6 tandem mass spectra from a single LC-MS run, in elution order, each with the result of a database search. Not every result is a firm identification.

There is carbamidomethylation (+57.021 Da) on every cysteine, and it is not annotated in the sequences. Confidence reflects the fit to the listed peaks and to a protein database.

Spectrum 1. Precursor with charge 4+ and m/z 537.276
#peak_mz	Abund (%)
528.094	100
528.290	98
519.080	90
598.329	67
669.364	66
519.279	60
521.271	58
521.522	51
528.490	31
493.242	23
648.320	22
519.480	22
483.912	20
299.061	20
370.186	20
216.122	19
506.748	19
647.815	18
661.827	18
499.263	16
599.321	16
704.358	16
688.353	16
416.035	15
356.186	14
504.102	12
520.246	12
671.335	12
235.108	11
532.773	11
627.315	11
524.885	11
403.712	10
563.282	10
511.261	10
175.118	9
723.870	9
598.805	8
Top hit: RINM[+15.9949]AHLCIAGSHAVN[-17.0265]GVAR
Estimated probability: 0.70
Labelled peaks:
y6: 598.329
y7: 669.364
prec-CH4SO⁴⁺: 521.271
prec-CH4SO⁴⁺ iso1: 521.522
b13³⁺: 493.242
y13²⁺ iso1: 648.320
b6²⁺: 370.186
b8²⁺: 506.748
y13²⁺: 647.815
b12-H2O²⁺: 661.827
y5: 499.263
y14²⁺: 704.358
prec-H2O⁴⁺: 532.773
b11²⁺: 627.315
y8²⁺: 403.712
b9²⁺: 563.282
y11²⁺: 511.261
y1: 175.118
b10²⁺: 598.805

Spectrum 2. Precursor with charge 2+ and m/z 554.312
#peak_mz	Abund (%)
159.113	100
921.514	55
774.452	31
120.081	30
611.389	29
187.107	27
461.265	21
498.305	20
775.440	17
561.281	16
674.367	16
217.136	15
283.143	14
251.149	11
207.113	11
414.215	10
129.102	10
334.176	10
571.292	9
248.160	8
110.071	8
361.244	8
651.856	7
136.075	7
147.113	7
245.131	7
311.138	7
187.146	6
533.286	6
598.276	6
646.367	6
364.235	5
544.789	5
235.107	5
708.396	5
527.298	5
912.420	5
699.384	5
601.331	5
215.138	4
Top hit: SVFYLHITK
Estimated probability: 0.99
Backbone bonds with an ion: 7 of 8
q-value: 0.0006
Protein: Titin (Ttn, A2ASS6)
Species: Mus musculus
Specificity: one end was not made by the enzyme
Labelled peaks:
a2: 159.113
y7: 921.514
y6: 774.452
immonium F: 120.081
y5: 611.389
b2: 187.107
y7²⁺: 461.265
y4: 498.305
internal FYLH: 561.281
internal FY-CO: 283.143
internal LH: 251.149
internal YLH: 414.215
y1-H2O: 129.102
b3: 334.176
y2: 248.160
immonium H: 110.071
y3: 361.244
immonium Y: 136.075
y1: 147.113
internal FY: 311.138
internal IT-CO: 187.146
internal LHI: 364.235
internal YLHI: 527.298
internal IT: 215.138

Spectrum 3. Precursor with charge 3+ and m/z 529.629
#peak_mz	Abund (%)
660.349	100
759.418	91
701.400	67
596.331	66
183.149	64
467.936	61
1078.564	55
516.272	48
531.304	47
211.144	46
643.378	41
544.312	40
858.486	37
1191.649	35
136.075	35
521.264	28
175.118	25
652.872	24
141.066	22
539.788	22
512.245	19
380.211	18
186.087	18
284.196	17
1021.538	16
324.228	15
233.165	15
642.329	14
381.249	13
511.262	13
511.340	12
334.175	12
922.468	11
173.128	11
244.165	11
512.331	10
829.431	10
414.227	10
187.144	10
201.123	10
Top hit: GGAPIIGYVVEMRPK
Estimated probability: 0.99
Backbone bonds with an ion: 10 of 14
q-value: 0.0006
Protein: Titin (Ttn, A2ASS6)
Species: Mus musculus
Specificity: one end was not made by the enzyme
Labelled peaks:
y5: 660.349
y6: 759.418
y12²⁺: 701.400
y10²⁺: 596.331
internal PI-CO: 183.149
y12³⁺: 467.936
y9: 1078.564
y4: 531.304
internal PI: 211.144
internal PIIGYV: 643.378
internal PIIGY: 544.312
y7: 858.486
y10: 1191.649
immonium Y: 136.075
y11²⁺: 652.872
y9²⁺: 539.788
y6²⁺: 380.211
b3: 186.087
internal IIG: 284.196
y8: 1021.538
internal PII: 324.228
internal PIIG: 381.249
internal IGY: 334.175
y2: 244.165

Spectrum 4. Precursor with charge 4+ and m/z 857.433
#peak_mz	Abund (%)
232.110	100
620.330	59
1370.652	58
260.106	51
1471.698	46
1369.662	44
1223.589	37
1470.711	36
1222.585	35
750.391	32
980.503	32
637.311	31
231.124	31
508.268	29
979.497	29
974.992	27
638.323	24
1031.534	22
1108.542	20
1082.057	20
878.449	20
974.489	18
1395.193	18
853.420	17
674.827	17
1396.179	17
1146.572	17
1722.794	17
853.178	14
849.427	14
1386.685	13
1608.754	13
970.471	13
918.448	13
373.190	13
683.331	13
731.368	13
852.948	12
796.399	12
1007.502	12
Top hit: CVIKHPNGTQETILLN[+0.9840]HTFNETQIEWFR
Estimated probability: 0.45
Other possibilities: CVIKHPNGTQETILLNHTFN[+0.9840]ETQIEWFR, probability 0.35
The doubt is over which residue is modified.
Labelled peaks, assuming the first:
a2: 232.110
b5-H2O: 620.330
b2: 260.106
y10: 1369.662
y9 iso1: 1223.589
y11: 1470.711
y9: 1222.585
y5: 750.391
y7 iso1: 980.503
y4: 637.311
y3: 508.268
y7: 979.497
y15²⁺: 974.992
y16²⁺: 1031.534
y8: 1108.542
y17²⁺: 1082.057
y6: 878.449
y23²⁺: 1395.193
b12-NH3²⁺: 674.827
y18²⁺: 1146.572
y13: 1722.794
prec-NH3⁴⁺: 853.178
b7: 849.427
b24-H2O²⁺: 1386.685
b17-NH3²⁺: 970.471
y14²⁺: 918.448
b3: 373.190
b12²⁺: 683.331
b13-NH3²⁺: 731.368
b15²⁺: 852.948
b9: 1007.502

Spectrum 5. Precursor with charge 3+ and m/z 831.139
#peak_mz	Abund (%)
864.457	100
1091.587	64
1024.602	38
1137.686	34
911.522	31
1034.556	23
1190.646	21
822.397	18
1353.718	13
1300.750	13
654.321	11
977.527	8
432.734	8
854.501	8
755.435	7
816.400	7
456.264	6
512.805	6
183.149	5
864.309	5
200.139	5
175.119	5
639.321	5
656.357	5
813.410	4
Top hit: KADILDVVGILYVGGLPINYTTR with an M+1 precursor
Estimated probability: 0.99
Backbone bonds with an ion: 13 of 22
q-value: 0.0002
Protein: Laminin subunit alpha-2 (Lama2, Q60675)
Species: Mus musculus
Labelled peaks:
y7: 864.457
y10: 1091.587
b10: 1024.602
b11: 1137.686
b9: 911.522
y9: 1034.556
y11: 1190.646
y12: 1353.718
b12: 1300.750
y5: 654.321
y7²⁺: 432.734
b8: 854.501
b7: 755.435
b9²⁺: 456.264
b10²⁺: 512.805
b2: 200.139
y1: 175.119
b6: 656.357

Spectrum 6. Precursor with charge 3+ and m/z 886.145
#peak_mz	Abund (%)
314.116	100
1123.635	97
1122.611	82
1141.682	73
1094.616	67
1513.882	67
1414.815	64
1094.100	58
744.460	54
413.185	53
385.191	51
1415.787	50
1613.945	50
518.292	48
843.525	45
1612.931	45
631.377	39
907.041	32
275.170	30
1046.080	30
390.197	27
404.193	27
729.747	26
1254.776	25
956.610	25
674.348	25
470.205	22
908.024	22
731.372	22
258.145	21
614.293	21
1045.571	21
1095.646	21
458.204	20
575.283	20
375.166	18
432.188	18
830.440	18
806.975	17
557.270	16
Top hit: unidentified

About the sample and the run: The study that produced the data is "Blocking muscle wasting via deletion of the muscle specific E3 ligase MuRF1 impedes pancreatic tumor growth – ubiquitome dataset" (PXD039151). This one is from Mus musculus. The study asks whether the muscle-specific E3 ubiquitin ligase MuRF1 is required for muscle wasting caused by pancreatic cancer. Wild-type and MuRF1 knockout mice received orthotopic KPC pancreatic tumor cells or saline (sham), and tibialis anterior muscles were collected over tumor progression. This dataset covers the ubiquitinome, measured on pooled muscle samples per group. Recorded for this sample: material: tibialis anterior muscle (pooled); extract: diGly (K-ε-GG) ubiquitin remnant peptide enrichment. Proteins were cut into peptides with trypsin. Acquisition details: instrument Orbitrap Fusion Lumos, fragmentation HCD.